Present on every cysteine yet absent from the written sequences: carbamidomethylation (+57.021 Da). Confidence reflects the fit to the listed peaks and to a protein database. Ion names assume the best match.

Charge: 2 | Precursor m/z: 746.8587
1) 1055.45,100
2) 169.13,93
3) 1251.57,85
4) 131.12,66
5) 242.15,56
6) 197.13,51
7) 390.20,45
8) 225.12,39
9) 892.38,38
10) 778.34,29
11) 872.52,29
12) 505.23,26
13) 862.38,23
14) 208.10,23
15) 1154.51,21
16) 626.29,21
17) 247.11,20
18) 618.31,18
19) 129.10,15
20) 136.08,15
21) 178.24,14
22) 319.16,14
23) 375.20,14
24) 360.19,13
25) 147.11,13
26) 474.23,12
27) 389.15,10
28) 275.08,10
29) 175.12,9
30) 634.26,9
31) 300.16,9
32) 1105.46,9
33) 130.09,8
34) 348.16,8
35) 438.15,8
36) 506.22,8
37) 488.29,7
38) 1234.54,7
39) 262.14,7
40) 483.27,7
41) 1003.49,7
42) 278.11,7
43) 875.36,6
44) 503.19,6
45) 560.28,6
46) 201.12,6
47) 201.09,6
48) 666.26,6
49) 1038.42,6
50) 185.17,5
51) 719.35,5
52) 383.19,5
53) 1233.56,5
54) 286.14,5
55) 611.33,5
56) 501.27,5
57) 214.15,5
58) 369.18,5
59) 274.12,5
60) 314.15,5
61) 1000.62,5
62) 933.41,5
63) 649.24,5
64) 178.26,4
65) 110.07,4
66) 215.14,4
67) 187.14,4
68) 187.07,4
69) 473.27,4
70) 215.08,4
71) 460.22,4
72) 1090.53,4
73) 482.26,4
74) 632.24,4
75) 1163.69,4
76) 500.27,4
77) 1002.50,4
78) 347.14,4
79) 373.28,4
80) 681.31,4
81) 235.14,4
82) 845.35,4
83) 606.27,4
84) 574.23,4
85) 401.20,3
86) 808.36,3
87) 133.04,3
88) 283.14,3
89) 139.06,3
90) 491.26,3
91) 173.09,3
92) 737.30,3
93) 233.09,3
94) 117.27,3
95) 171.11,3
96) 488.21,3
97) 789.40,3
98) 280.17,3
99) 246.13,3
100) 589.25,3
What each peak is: y1+ +K 147.11, y2+ +D 262.14, y3+ +G 319.16, y4+ +A 390.20, y5+ +D 505.23, y6+ +L 618.31, y7+ +C 778.34, y8+ +N 892.38, y9+ +Y 1055.45, y10+ +V 1154.51, y11+ +P 1251.57, y11++ 626.29, b2+ +LQ 242.15, y1-H2O+ 129.10, y1-NH3+ 130.09, y8-NH3+ 875.36, y9-NH3+ 1038.42, y11-H2O+ 1233.56, y11-NH3+ 1234.54, y12-H2O++ 681.31, b2-NH3+ 225.12, a2+ 214.15, int PV-CO 169.13, int DA 187.07, int PV 197.13, int CL-CO 246.13, int CL 274.12, int NC 275.08, int YN 278.11, int LDA 300.16, int PVY 360.19, int CLD 389.15, int YNC 438.15, int PVYN 474.23, int NCLD 503.19, int PVYNC 634.26, C(cam) immonium 133.04, Y immonium 136.08
First choice: LQPVYNCLDAGDK (near certain, 99%)
Mods: only the fixed ones
Precursor mass error: +0.0 ppm
Bond coverage: 11 of 12
Measured neutral mass: 1491.703 Da

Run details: Source organism: Moorella thermoacetica ATCC 39073. Conditions of this sample: strain: ATCC 39073. Peptides were produced with trypsin as the protease. Instrument and fragmentation method: Orbitrap Fusion Lumos, HCD.